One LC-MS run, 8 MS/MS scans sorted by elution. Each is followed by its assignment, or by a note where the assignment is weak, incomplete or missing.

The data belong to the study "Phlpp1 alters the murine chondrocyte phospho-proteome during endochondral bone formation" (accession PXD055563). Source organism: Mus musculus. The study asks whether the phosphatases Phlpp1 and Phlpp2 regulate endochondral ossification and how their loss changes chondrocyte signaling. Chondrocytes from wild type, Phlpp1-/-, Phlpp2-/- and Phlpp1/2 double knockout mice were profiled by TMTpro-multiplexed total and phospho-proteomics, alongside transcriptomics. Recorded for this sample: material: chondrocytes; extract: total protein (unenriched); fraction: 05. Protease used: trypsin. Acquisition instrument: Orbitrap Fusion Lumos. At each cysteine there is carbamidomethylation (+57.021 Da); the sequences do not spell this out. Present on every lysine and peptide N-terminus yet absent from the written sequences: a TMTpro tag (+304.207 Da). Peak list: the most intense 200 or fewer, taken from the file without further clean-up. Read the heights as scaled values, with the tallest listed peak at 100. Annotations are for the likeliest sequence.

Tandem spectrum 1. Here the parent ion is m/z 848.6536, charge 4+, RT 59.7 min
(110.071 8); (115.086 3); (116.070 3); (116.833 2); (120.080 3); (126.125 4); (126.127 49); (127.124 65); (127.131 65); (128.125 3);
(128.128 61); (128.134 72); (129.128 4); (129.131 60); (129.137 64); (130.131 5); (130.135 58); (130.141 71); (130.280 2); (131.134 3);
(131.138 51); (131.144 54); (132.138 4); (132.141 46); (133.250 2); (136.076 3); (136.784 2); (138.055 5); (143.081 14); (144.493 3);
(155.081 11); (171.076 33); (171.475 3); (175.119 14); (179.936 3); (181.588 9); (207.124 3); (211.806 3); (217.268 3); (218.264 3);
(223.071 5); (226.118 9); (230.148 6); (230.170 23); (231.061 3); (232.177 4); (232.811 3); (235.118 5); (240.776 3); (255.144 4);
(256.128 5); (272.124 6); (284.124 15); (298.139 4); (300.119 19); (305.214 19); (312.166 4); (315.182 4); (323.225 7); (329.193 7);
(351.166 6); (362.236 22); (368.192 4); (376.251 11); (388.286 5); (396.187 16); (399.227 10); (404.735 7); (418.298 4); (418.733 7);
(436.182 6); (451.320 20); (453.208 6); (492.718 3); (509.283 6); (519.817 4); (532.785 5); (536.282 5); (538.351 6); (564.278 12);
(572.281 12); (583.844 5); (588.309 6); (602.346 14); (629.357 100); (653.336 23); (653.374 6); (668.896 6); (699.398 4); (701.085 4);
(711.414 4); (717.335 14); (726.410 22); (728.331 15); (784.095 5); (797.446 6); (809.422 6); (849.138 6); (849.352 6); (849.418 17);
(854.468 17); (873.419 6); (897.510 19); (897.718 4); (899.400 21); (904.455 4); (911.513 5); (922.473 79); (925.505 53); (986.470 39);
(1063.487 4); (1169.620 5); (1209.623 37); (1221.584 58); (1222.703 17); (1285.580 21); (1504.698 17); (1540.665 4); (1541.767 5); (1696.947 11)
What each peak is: immonium F 120.080, reporter ion 126.125, reporter ion 126.127, reporter ion 127.124, reporter ion 127.131, reporter ion 128.125, reporter ion 128.128, reporter ion 128.134, reporter ion 129.128, reporter ion 129.131, reporter ion 129.137, reporter ion 130.131, reporter ion 130.135, reporter ion 130.141, reporter ion 131.134, reporter ion 131.138, reporter ion 131.144, reporter ion 132.138, reporter ion 132.141, y1 175.119, internal GPA 226.118, y2-NH3 255.144, internal P(ox)GE 300.119, intact tag 305.214, y3-NH3 312.166, y3 329.193, b1 362.236, internal P(ox)GPAG 396.187, y5-CH4SO 509.283, b4 629.357, y7-CH4SO 653.336, y7 717.335, b5 726.410, b6 797.446, y9-CH4SO 809.422, b7 854.468, y9 873.419, a8 897.510, y10-CH4SO 922.473, b8 925.505, y10 986.470, y13-CH4SO 1221.584, y13 1285.580
Top candidate: GPP(ox)GPAGAPGPQGFQGNP(ox)GEP(ox)GEP(ox)GVSGPM(ox)GPR, doubtful, 25%; GPP(ox)GPAGAPGPQGFQGNP(ox)GEP(ox)GEP(ox)GVSGP(ox)MGPR, doubtful, 5%; GPP(ox)GPAGAP(ox)GPQGFQGNPGEP(ox)GEP(ox)GVSGPM(ox)GPR, doubtful, 5%

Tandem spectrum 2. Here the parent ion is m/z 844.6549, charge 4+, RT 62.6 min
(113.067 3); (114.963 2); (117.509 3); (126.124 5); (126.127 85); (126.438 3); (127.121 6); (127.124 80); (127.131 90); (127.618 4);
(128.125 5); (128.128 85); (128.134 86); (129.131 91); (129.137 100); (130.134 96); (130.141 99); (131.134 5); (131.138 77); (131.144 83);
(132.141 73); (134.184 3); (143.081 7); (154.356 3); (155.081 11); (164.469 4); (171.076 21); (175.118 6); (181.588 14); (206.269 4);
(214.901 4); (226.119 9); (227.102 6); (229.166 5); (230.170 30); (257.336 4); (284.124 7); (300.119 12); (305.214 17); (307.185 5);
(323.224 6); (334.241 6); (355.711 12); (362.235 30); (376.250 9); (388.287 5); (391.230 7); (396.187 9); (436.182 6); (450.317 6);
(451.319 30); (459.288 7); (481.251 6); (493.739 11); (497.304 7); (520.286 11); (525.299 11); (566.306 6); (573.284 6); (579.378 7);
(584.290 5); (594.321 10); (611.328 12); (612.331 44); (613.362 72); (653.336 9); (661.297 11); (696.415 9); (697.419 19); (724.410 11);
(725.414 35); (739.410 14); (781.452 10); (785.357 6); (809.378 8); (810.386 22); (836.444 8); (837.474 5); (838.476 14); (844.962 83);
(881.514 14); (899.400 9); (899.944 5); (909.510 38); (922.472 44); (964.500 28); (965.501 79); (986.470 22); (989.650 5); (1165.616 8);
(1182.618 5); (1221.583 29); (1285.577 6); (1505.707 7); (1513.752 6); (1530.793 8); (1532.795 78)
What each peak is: reporter ion 126.124, reporter ion 126.127, reporter ion 127.121, reporter ion 127.124, reporter ion 127.131, reporter ion 128.125, reporter ion 128.128, reporter ion 128.134, reporter ion 129.131, reporter ion 129.137, reporter ion 130.134, reporter ion 130.141, reporter ion 131.134, reporter ion 131.138, reporter ion 131.144, reporter ion 132.141, y1 175.118, internal GPA 226.119, internal PGE 284.124, internal GEP(ox) 300.119, intact tag 305.214, a1 334.241, b1 362.235, internal P(ox)GPQ 396.187, b2 459.288, y10²⁺ 493.739, y6-CH4SO 566.306, y5 573.284, b4 613.362, y7-CH4SO 653.336, b6 781.452, b7 838.476, a8 881.514, b8 909.510, y10-CH4SO 922.472, y10 986.470, y13-CH4SO 1221.583, y13 1285.577
Top candidate: GPPGPAGAP(ox)GPQGFQGNPGEP(ox)GEP(ox)GVSGPM(ox)GPR, doubtful, 25%

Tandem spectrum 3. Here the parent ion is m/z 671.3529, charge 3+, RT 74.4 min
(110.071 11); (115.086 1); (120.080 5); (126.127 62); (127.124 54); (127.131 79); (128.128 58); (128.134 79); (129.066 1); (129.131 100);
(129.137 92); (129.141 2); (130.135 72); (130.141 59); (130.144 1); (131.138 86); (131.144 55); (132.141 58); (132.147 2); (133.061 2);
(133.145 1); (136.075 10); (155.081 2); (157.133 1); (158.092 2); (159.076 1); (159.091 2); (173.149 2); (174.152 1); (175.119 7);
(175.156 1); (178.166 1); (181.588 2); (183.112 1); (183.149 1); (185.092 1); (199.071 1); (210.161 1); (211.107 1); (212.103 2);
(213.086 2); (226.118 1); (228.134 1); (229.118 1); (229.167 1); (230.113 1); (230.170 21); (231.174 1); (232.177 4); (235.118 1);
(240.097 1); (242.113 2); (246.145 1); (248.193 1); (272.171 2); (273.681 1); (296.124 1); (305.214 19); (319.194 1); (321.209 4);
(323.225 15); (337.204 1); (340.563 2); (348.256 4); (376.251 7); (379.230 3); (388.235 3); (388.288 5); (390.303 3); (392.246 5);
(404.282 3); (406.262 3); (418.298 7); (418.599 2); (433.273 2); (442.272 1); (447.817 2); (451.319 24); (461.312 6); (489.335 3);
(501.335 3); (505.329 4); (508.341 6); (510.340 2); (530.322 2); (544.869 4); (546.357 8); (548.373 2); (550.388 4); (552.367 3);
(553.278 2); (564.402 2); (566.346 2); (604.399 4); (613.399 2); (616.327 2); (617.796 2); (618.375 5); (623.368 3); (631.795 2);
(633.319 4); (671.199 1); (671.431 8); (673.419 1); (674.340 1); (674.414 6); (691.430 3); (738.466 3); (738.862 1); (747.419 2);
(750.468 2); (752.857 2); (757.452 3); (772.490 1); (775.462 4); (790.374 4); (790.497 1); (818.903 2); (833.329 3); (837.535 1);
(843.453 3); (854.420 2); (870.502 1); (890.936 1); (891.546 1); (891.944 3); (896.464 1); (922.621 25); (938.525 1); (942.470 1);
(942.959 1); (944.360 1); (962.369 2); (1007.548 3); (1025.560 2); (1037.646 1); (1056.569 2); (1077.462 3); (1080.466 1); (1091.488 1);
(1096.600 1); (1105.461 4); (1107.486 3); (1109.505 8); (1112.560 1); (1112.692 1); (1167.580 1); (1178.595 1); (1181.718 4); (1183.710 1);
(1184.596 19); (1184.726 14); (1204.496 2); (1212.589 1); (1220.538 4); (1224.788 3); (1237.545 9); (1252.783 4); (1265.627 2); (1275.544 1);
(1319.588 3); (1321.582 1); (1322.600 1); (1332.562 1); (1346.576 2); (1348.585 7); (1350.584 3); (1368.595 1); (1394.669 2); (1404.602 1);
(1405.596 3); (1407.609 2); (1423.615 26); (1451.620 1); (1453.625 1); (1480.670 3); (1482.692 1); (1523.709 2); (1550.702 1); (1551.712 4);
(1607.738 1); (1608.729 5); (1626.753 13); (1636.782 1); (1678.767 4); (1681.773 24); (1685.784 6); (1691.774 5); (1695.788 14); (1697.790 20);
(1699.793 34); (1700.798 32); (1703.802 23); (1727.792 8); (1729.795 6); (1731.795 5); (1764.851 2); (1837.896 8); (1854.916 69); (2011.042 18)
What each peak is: reporter ion 126.127, reporter ion 127.124, reporter ion 127.131, reporter ion 128.128, reporter ion 128.134, reporter ion 129.131, reporter ion 129.137, reporter ion 129.141, reporter ion 130.135, reporter ion 130.141, reporter ion 130.144, reporter ion 131.138, reporter ion 131.144, reporter ion 132.141, reporter ion 132.147, reporter ion 133.145, immonium Y 136.075, intact tag 305.214, y3²⁺ 319.194, a1 348.256, b1 376.251, y1 451.319, b2 489.335, y2 508.341, b3 618.375, y8²⁺ 633.319, b4 747.419, y4 750.468, y11²⁺ 818.903, y7 1178.595, y8 1265.627, y9 1394.669, y10 1523.709
Top candidate: ALEESNYELEGK with a sodium ion in place of a proton (+21.982 Da) (unlocalised), tentative, 40%

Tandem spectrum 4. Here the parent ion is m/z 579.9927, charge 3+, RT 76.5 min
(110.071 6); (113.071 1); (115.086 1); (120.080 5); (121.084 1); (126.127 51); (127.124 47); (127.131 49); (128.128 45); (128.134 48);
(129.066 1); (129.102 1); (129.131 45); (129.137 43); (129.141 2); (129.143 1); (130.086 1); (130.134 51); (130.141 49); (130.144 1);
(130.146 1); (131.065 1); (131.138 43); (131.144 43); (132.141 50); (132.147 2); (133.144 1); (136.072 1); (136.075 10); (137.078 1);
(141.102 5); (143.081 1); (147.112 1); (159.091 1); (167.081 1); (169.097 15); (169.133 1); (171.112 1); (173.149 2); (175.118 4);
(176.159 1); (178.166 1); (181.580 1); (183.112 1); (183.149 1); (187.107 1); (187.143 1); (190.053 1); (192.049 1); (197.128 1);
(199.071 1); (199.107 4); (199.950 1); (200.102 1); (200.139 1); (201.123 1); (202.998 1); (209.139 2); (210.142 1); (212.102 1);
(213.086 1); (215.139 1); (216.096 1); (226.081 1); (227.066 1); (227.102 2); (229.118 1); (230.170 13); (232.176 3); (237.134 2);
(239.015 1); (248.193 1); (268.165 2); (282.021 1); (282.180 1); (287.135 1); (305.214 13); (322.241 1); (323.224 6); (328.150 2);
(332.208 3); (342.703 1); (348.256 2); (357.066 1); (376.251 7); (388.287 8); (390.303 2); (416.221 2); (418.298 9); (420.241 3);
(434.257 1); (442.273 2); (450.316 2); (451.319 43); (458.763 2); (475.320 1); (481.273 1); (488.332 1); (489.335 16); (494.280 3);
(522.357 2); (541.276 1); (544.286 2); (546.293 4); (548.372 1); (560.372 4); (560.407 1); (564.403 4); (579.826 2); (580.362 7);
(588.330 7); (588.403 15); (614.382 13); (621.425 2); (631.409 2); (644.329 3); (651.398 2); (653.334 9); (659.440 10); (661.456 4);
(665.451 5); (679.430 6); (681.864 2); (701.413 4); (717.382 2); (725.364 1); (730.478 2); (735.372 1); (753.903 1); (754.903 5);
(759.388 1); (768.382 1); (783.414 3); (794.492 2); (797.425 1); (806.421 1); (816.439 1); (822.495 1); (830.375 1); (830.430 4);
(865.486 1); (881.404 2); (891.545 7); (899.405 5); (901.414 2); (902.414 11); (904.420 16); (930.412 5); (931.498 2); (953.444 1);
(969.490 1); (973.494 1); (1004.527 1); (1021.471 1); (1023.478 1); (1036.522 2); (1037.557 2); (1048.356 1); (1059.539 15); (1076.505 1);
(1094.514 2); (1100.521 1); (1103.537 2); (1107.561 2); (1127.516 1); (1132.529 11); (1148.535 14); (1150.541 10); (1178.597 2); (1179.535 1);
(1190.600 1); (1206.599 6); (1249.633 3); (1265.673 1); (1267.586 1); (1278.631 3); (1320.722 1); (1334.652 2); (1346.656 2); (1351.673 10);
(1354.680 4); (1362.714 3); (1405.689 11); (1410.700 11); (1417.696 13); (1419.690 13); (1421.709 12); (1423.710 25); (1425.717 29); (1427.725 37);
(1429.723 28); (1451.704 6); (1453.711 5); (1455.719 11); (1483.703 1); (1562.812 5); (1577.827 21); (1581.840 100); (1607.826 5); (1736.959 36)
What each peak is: reporter ion 126.127, reporter ion 127.124, reporter ion 127.131, reporter ion 128.128, reporter ion 128.134, reporter ion 129.131, reporter ion 129.137, reporter ion 129.141, reporter ion 129.143, reporter ion 130.134, reporter ion 130.141, reporter ion 130.144, reporter ion 130.146, reporter ion 131.138, reporter ion 131.144, reporter ion 132.141, reporter ion 132.147, reporter ion 133.144, immonium Y 136.075, immonium Y M+1 137.078, intact tag 305.214, a1 348.256, b1 376.251, y1 451.319, b2 489.335, b3 560.372, b4 631.409, y3 679.430, y10²⁺ 681.864, y4 816.439, y6 1036.522, b8 1059.539, y7 1107.561, y8 1178.597, y9 1249.633, y10 1362.714
Top candidate: ALAAAGYDVEK + a sodium ion in place of a proton (+21.982 Da) (site open), tentative, 40%

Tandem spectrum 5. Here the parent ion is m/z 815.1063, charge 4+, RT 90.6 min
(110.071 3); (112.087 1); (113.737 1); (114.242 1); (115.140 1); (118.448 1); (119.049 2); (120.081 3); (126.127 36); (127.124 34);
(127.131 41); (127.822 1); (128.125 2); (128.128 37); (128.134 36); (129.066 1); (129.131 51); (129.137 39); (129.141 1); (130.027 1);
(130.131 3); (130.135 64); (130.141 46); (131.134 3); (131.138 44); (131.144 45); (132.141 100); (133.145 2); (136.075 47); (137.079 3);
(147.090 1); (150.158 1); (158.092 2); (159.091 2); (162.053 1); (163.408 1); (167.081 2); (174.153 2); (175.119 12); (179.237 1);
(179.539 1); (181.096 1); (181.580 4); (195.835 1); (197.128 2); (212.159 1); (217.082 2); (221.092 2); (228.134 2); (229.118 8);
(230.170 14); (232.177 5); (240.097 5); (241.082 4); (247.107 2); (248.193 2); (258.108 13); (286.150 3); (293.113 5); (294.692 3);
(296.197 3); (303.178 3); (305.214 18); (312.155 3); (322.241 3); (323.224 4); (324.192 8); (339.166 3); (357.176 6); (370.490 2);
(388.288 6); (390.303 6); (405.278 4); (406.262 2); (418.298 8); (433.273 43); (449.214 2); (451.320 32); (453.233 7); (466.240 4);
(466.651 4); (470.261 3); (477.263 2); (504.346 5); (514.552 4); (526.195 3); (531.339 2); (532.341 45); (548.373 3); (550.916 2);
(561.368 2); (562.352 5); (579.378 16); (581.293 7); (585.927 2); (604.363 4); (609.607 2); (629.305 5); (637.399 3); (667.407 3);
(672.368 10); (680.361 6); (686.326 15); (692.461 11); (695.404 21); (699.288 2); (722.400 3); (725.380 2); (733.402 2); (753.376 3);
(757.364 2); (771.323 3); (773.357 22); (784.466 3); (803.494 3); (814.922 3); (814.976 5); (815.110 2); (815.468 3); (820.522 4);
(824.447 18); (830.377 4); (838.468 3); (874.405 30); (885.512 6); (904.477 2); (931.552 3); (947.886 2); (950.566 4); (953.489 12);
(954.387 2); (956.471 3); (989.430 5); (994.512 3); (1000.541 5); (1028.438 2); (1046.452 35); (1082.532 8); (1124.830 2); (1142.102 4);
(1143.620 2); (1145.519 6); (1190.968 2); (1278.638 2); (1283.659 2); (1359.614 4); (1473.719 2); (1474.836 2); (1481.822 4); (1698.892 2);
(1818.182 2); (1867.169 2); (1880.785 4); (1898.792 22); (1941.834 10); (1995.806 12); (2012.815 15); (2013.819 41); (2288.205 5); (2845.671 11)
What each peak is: immonium R-NH3 112.087, reporter ion 126.127, reporter ion 127.124, reporter ion 127.131, reporter ion 128.125, reporter ion 128.128, reporter ion 128.134, reporter ion 129.131, reporter ion 129.137, reporter ion 129.141, reporter ion 130.131, reporter ion 130.135, reporter ion 130.141, reporter ion 131.134, reporter ion 131.138, reporter ion 131.144, reporter ion 132.141, reporter ion 133.145, immonium Y 136.075, immonium Y M+1 137.079, y1-NH3 158.092, y1 175.119, internal DT 217.082, internal YG 221.092, internal NL 228.134, y2-NH3 286.150, internal YE 293.113, y2 303.178, intact tag 305.214, a1 405.278, b1 433.273, y3-NH3 449.214, y3 466.240, a2 504.346, b2 532.341, y4 629.305, a3 667.407, y5 686.326, b3 695.404, y6 773.357, parent⁴⁺ 815.110, b4 824.447, y7 874.405, b5 953.489, y8 989.430, y9-H2O 1028.438, y9 1046.452, b6 1082.532, y10 1145.519, y12 1359.614, b13-H2O 1880.785, b13 1898.792, b14-H2O 1995.806, y18 2012.815, b14 2013.819
Top candidate: QVYEEEYGSNLEDDVVGDTSGYYQR with a calcium ion in place of two protons (+37.947 Da); the site is not settled, fairly confident, 90%

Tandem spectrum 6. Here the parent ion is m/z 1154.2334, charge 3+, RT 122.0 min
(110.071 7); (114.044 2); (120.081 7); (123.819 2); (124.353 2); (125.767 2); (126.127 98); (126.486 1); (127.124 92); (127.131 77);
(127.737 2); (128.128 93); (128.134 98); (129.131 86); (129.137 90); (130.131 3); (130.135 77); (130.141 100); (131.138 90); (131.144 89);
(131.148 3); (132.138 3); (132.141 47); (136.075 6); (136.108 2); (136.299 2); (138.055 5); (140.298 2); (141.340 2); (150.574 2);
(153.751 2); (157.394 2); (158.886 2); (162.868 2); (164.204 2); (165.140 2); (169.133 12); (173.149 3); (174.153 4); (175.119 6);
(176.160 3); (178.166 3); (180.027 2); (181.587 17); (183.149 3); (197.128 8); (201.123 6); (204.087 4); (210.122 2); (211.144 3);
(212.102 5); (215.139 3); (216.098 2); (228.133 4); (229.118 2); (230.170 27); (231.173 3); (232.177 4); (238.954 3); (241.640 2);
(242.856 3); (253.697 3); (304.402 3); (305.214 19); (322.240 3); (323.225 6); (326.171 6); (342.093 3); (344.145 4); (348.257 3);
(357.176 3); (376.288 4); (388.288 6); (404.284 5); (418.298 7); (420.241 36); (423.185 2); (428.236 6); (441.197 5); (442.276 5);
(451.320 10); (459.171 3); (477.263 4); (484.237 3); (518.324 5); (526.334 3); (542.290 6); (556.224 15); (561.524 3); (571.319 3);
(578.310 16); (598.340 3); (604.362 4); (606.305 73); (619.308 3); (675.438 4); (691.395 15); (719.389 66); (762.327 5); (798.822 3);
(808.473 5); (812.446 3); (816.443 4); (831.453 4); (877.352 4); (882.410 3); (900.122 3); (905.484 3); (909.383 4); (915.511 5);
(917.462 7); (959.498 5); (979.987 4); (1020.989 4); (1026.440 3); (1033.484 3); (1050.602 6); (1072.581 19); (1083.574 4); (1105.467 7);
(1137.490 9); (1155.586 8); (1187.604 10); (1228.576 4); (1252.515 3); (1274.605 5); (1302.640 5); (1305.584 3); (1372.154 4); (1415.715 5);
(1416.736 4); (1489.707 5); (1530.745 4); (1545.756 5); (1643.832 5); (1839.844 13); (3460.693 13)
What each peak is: reporter ion 126.127, reporter ion 127.124, reporter ion 127.131, reporter ion 128.128, reporter ion 128.134, reporter ion 129.131, reporter ion 129.137, reporter ion 130.131, reporter ion 130.135, reporter ion 130.141, reporter ion 131.138, reporter ion 131.144, reporter ion 131.148, reporter ion 132.138, reporter ion 132.141, intact tag 305.214, internal PVE 326.171, internal VED 344.145, b1 420.241, internal PVED 441.197, internal VEDD 459.171, b2 477.263, internal PVEDD 556.224, a3 578.310, b3 606.305, a4 691.395, b4 719.389, y4 808.473, internal DLE(na)K 812.446, b5 816.443, b6 915.511, y5 959.498, y14²⁺ 979.987, y6 1072.581, y7 1187.604, b9 1274.605, y8 1302.640, y9 1415.715, y11 1643.832, parent 3460.693
Top candidate: DGELPVEDDIDLSDVELDDLEKDEL plus a sodium ion in place of a proton (+21.982 Da), site not determined, fairly confident, 90%

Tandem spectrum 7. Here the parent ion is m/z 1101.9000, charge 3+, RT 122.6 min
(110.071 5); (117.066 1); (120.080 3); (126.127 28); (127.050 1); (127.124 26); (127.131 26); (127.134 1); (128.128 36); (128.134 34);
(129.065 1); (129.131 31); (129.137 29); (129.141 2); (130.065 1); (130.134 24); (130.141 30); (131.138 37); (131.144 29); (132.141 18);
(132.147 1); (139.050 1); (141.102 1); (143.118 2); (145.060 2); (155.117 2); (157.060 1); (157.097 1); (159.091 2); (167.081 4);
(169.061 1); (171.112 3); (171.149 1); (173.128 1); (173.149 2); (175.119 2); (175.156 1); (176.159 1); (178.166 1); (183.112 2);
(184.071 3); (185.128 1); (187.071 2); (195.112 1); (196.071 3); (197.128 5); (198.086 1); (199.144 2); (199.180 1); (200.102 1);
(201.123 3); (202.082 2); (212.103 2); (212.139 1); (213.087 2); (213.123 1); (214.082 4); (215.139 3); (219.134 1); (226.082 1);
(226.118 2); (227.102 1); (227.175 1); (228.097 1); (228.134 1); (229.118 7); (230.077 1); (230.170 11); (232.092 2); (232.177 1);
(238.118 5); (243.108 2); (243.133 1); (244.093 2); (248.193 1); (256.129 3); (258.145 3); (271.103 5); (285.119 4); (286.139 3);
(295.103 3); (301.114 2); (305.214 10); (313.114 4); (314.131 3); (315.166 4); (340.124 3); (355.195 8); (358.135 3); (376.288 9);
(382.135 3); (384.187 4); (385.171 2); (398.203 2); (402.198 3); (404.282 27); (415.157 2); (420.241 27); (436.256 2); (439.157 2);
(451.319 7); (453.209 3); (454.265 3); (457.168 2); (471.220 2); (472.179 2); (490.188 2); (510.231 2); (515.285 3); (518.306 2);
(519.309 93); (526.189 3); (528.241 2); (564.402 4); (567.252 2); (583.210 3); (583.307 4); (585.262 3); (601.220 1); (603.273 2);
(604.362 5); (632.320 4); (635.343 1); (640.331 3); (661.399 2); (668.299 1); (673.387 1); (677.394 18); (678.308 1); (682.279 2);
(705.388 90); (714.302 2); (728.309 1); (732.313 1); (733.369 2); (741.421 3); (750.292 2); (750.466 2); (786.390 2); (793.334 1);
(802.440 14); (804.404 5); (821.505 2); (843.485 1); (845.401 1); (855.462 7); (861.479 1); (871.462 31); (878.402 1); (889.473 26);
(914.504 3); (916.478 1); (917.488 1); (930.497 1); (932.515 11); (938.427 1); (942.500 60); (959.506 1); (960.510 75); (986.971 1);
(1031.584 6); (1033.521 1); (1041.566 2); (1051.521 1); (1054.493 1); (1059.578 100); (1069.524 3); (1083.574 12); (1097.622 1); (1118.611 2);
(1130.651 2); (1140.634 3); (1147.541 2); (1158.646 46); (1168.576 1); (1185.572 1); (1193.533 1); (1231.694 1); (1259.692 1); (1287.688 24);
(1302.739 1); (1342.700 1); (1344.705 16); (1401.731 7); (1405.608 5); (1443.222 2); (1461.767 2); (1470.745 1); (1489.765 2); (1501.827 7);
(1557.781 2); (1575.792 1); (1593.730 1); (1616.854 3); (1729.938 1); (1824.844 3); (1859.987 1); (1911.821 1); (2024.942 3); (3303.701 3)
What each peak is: no ion series assigned
Top candidate: no peptide assigned

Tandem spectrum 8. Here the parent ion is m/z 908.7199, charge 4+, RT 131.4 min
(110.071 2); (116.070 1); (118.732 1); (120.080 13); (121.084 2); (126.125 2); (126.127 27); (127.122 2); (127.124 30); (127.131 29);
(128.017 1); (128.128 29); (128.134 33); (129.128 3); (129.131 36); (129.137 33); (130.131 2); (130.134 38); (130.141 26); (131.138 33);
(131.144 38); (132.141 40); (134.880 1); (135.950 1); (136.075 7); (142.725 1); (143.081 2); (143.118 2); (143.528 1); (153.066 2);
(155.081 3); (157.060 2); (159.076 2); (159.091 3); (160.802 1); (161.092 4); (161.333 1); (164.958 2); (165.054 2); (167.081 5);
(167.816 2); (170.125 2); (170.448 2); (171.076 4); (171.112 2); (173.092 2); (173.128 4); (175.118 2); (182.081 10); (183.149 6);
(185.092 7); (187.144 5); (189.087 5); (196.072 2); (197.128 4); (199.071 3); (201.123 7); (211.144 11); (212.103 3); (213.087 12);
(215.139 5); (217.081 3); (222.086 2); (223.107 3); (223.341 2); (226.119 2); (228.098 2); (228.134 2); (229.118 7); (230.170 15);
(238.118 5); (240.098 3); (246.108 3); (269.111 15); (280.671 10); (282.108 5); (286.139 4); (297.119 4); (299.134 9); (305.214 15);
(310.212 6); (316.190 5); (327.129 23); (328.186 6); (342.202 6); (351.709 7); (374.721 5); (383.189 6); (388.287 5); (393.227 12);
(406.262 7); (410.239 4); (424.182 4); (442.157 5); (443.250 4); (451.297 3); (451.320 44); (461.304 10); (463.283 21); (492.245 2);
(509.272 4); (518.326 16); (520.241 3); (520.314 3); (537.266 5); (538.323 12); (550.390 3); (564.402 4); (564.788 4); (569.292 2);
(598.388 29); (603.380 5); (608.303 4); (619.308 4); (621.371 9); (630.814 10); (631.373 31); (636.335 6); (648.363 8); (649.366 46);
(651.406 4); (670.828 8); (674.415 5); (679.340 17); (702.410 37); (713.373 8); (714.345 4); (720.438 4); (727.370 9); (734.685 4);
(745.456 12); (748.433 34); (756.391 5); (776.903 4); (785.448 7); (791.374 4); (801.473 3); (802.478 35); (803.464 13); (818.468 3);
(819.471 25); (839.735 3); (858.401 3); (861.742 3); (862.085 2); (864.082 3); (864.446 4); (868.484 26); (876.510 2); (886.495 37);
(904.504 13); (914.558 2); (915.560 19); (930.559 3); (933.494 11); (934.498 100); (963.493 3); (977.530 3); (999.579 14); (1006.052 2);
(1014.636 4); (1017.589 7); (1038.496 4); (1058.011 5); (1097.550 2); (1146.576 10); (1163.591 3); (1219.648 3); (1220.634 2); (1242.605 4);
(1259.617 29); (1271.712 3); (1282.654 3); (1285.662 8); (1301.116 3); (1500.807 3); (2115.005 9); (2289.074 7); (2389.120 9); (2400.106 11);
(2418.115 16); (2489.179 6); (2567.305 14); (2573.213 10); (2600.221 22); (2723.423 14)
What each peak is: immonium F 120.080, immonium F M+1 121.084, reporter ion 126.125, reporter ion 126.127, reporter ion 127.122, reporter ion 127.124, reporter ion 127.131, reporter ion 128.128, reporter ion 128.134, reporter ion 129.128, reporter ion 129.131, reporter ion 129.137, reporter ion 130.131, reporter ion 130.134, reporter ion 130.141, reporter ion 131.138, reporter ion 131.144, reporter ion 132.141, internal GPA 226.119, intact tag 305.214, internal LVD 328.186, y4-NH3²⁺ 393.227, b1 406.262, y1 451.320, b2 463.283, y2 598.388, a4 603.380, b4 631.373, a5 674.415, b5 702.410, y3 745.456, b6-H2O 785.448, y4 802.478, b6 803.464, a7 876.510, b7-H2O 886.495, b7 904.504, y5 915.560, b8-H2O 999.579, y6 1014.636, b8 1017.589, b10 1219.648, b19 2115.005, b21 2289.074, b22-H2O 2400.106, b22 2418.115, b24-H2O 2600.221
Top candidate: TGPAATTLSDTAAAESLVDSSEVTVIGFFK, carrying a calcium ion in place of two protons (+37.947 Da) at an undetermined site, fairly confident, 90%